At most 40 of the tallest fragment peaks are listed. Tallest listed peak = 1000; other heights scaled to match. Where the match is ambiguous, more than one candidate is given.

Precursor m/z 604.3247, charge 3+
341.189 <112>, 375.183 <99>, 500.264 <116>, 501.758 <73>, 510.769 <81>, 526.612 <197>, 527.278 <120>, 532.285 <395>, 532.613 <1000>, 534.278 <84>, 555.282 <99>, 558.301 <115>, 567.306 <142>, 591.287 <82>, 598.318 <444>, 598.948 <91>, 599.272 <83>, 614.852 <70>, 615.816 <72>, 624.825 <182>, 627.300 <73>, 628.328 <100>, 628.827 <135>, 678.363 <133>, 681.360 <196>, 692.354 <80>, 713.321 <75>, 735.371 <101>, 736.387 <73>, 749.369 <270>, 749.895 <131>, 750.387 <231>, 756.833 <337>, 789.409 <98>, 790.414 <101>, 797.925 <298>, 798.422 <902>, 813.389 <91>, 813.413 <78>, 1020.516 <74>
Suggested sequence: SKPHLN(+0.98)IGTIGHVDHGK
Probability: 0.99
Mods: deamidation on N6
Calculated monoisotopic mass: 1809.9486 Da
Precursor error: +2.0 ppm
Intensity explained: 61%
Bonds covered: 10 of 16
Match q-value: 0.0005
Observed mass: 1809.952 Da
Residues whose order the peaks leave open: S1-K2, G8-I10, V13-D14, H15-K17
Ions assigned: 341.189 [y3], 375.183 [y7^2+], 500.264 [y14^3+], 501.758 [y10-H2O^2+], 510.769 [y10^2+], 532.613 [y15^3+], 555.282 [y5], 558.301 [y11-H2O^2+], 567.306 [y11^2+], 598.318 [prec-H2O^3+], 615.816 [y12-H2O^2+], 624.825 [y12^2+], 678.363 [b6], 681.360 [y13^2+], 692.354 [y6], 749.369 [y7], 749.895 [y14^2+], 789.409 [y15-H2O^2+], 798.422 [y15^2+], 1020.516 [y10]

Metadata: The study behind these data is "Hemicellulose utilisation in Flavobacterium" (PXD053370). Sample species: Flavobacterium sp. F52. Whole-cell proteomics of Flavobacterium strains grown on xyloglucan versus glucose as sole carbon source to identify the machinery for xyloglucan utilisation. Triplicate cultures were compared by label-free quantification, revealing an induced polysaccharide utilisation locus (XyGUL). Experimental condition: material: whole cells; medium: minimal A medium with glucose. Proteolysis was carried out with trypsin. The instrument used was Orbitrap Fusion.